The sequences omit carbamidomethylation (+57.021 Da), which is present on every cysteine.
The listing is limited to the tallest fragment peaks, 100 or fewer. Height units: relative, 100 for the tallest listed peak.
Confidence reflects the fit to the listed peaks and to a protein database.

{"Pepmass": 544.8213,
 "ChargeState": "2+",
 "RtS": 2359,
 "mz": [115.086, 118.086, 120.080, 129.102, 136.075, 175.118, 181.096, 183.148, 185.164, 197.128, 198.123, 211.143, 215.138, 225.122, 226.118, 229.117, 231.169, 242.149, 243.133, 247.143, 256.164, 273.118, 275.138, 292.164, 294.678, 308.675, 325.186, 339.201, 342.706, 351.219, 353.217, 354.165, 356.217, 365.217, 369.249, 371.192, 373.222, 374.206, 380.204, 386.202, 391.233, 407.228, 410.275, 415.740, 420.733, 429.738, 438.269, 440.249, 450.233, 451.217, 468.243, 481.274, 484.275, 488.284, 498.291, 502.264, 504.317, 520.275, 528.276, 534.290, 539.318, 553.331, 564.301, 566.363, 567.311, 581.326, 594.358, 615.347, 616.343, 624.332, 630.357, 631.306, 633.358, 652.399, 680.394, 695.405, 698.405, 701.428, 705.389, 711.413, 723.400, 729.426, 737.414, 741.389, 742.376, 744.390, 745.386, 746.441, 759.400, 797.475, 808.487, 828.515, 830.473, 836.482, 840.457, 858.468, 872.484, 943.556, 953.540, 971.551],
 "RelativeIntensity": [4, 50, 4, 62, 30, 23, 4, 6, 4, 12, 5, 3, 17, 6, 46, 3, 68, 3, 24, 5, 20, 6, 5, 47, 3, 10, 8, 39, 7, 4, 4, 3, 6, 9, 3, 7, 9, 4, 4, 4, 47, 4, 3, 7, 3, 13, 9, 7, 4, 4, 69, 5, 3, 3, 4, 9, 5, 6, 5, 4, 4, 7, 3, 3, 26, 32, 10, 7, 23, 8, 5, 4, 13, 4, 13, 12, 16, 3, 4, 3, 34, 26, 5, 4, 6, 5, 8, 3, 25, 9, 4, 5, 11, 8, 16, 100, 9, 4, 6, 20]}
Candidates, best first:
  YKVPQLEIV (confident)
PTMs: none
Mass error: +0.3 ppm
Explained intensity: 64%
From protein: Alpha-S1-casein (CSN1S1, P02662)
Position in protein: 119-127
Specificity: one end was not made by the enzyme
Annotated peaks: 118.086 (y1), 136.075 (imm. Y), 197.128 (internal VP), 198.123 (internal PQ-CO), 215.138 (internal LE-CO), 225.122 (internal LE-H2O), 226.118 (internal PQ), 231.169 (y2), 242.149 (internal QL), 243.133 (internal LE), 275.138 (b2-NH3), 292.164 (b2), 308.675 (b5++), 325.186 (internal VPQ), 339.201 (internal PQL), 356.217 (internal LEI), 365.217 (b6++), 371.192 (internal QLE), 373.222 (b3-H2O), 374.206 (b3-NH3), 391.233 (b3), 420.733 (b7-H2O++), 429.738 (b7++), 438.269 (internal VPQL), 468.243 (internal PQLE), 484.275 (internal QLEI), 488.284 (b4), 581.326 (internal PQLEI), 616.343 (b5), 680.394 (y6-H2O), 698.405 (y6), 701.428 (a6), 711.413 (b6-H2O), 729.426 (b6), 797.475 (y7), 830.473 (a7), 840.457 (b7-H2O), 858.468 (b7), 943.556 (a8), 953.540 (b8-H2O), 971.551 (b8)

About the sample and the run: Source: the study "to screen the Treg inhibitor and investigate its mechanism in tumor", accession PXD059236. Taxonomy: Homo sapiens. Conditions of this sample: strain: HEK293T expressing RUNX1-Clu-Myc; genotype: overexpression of RUNX1-Clu-Myc; treatment: MG132 then Lanatoside C; dose: MG132 5 µM; time: MG132 1 h, then Lanatoside C 6 h. The proteins were cleaved with trypsin. MS2 spectra: HCD, acquired on Orbitrap Fusion Lumos.